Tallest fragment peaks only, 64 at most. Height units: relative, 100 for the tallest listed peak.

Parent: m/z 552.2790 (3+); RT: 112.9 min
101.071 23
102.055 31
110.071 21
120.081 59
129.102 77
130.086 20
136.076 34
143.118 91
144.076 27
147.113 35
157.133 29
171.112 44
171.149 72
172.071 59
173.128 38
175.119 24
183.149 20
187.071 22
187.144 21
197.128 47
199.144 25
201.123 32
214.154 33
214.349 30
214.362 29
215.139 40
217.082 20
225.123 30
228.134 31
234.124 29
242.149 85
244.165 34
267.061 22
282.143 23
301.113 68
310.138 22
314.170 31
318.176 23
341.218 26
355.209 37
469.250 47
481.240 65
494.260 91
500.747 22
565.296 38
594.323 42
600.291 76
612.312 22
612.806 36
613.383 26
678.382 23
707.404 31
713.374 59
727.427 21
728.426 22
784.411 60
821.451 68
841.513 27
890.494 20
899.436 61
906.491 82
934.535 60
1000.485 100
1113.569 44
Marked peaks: 147.113 -> y1; 355.209 -> y3; 469.250 -> y4; 600.291 -> y5; 713.374 -> y6; 784.411 -> y7; 899.436 -> y8; 1000.485 -> y9; 500.747 -> y9^2; 1113.569 -> y10; 172.071 -> b2; 301.113 -> b3; 129.102 -> y1-H2O; 130.086 -> y1-NH3; 201.123 -> y2-NH3; 612.312 -> y11-H2O^2; 612.806 -> y11-NH3^2; 144.076 -> a2; 101.071 -> Imm-Q; 102.055 -> Imm-E; 110.071 -> Imm-H
Match: NGELQITDALMNHAK
Confidence: high
Could also be: n/a
Modified residues: none
Elemental formula: C69H115N21O24S
Calculated mass: 1653.8145 Da
Error: +0.4 ppm
Intensity explained: 37%
Neutral mass: 1653.815 Da
Residues whose order the peaks leave open: N1-G2, L4-Q5, H13-A14

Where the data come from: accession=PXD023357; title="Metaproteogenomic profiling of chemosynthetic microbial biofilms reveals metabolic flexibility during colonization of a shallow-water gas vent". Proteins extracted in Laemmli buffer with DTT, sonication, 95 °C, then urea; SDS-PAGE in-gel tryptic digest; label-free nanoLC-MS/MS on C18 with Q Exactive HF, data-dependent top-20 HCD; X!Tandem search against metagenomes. Experimental condition: organism: microbial mat metagenome (Epsilon- and Gammaproteobacteria); material: filamentous microbial biofilm; setting: shallow-water marine gas vent, about 3 m depth; extract: total protein, Laemmli buffer and urea, in-gel trypsin digest; method: label-free nanoLC-MS/MS, C18, Q Exactive HF, data-dependent acquisition. Enzyme: trypsin.